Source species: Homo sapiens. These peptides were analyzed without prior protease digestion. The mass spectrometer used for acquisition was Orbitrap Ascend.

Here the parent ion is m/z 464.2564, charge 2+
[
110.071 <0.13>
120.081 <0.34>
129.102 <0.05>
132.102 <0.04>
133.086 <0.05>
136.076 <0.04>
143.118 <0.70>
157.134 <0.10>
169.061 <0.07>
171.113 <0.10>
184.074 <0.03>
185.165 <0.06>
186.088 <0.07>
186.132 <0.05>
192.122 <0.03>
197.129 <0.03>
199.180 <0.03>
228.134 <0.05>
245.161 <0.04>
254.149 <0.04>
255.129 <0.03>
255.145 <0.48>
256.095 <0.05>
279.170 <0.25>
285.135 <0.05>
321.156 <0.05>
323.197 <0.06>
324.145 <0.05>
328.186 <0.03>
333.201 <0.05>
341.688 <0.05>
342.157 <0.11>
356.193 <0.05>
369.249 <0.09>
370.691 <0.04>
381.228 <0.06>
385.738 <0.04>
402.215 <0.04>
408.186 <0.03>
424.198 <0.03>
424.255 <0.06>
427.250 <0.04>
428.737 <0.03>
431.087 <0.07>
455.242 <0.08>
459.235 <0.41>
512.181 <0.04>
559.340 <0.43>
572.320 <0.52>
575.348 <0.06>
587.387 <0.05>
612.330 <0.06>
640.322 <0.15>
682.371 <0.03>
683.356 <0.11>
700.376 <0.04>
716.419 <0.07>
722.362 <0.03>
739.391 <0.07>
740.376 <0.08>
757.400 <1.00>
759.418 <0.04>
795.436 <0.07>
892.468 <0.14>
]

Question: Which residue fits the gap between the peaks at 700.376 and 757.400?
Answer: gap=57.024; residue=glycine (G); residue mass=57.021

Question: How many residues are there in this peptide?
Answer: A total of 9 residues.

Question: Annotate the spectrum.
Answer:
- y2 +HV, 255.145
- y3 +F, 402.215
- y4 +G, 459.235
- y5 +L, 572.320
- y6 +Q, 700.376
- y7 +G, 757.400
- b2 +GL, 171.113
- b3 +G, 228.134
- b4 +Q, 356.193
- y6-NH3, 683.356
- y7-NH3, 740.376
- y7-NH3^2+, 370.691
- a2, 143.118
- internal GQ, 186.088
- internal FH, 285.135
- internal GFH, 342.157
- internal LGFH, 455.242
- imm. H, 110.071
- imm. F, 120.081

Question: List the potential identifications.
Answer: GLGQLGFHV - 0.99

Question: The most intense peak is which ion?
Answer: m/z 757.400 is assigned as y7, that is, the last 7 residues (GQLGFHV), charge 1+.

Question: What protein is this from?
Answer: Signal-induced proliferation-associated 1-like protein 1 (SIPA1L1, O43166), residues 960 to 968; number of other genes with the same peptide: 2.

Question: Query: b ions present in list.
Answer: b2, b3 and b4.